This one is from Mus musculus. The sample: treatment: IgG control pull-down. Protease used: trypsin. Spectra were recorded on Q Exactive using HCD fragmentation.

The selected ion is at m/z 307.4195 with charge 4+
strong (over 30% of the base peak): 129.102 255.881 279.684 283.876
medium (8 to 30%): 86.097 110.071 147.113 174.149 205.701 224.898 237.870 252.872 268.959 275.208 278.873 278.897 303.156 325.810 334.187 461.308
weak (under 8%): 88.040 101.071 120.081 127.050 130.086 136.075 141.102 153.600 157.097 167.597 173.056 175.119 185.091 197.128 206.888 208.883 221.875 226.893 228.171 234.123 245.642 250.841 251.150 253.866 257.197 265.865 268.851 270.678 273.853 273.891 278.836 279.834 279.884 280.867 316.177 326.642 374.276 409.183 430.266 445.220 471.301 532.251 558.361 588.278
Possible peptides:
1. M[+15.9949]LHVGDPSVKK (prob. 99%)
Formula: C53H91N15O16S
Matched intensity: 30%
Backbone bonds with an ion: 5 of 10
Residues the ladder does not order: M1-D6
Peak annotations: 86.10 -> imm. L/I, 88.04 -> imm. D, 110.07 -> imm. H, 129.10 -> y1-H2O, 130.09 -> y1-NH3, 147.11 -> y1, 197.13 -> b2-CH4SO, 257.20 -> y2-H2O, 270.68 -> y5-H2O^2+, 275.21 -> y2, 279.68 -> y5^2+, 334.19 -> b3-CH4SO, 374.28 -> y3, 461.31 -> y4, 558.36 -> y5